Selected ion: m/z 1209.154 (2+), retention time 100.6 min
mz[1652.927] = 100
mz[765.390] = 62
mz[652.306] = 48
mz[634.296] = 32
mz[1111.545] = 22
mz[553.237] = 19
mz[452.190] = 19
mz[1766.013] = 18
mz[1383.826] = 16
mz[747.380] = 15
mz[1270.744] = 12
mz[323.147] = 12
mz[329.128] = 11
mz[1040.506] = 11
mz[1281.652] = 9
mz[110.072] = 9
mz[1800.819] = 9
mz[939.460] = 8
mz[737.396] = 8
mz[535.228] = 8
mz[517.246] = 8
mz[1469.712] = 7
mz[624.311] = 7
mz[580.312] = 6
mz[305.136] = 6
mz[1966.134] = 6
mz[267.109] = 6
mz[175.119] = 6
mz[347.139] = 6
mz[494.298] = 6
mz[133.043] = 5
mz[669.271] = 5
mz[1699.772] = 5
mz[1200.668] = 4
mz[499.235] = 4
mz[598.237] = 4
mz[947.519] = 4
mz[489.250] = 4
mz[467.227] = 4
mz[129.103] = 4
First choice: GQHETVIPGDLPLIQEVTTTLR (0.90)
Calculated mass: 2416.2962 Da
Intensity explained: 75%
Backbone bonds with an ion: 9 of 21
Protein match: Dedicator of cytokinesis protein 1 (DOCK1, Q14185)
Neutral mass: 2416.293 Da
Stretches of unproven order: G1-H3, P8-D10, P12-I14, Q15-L21
Peak labels: 110.072: imm(H) | 175.119: y1 | 267.109: internal HE | 305.136: b3-H2O | 323.147: b3 | 452.190: b4 | 467.227: internal HETV | 535.228: b5-H2O | 553.237: b5 | 624.311: a6 | 634.296: b6-H2O | 652.306: b6 | 737.396: a7 | 747.380: b7-H2O | 765.390: b7 | 947.519: y8 | 1270.744: y11 | 1383.826: y12 | 1652.927: y15 | 1766.013: y16 | 1966.134: y18

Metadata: The sample originates from Homo sapiens. Conditions of this sample: material: bladder tissue; method: LC-MS/MS, Q Exactive HF. Proteolytic enzyme: trypsin. Fragmentation was done with HCD.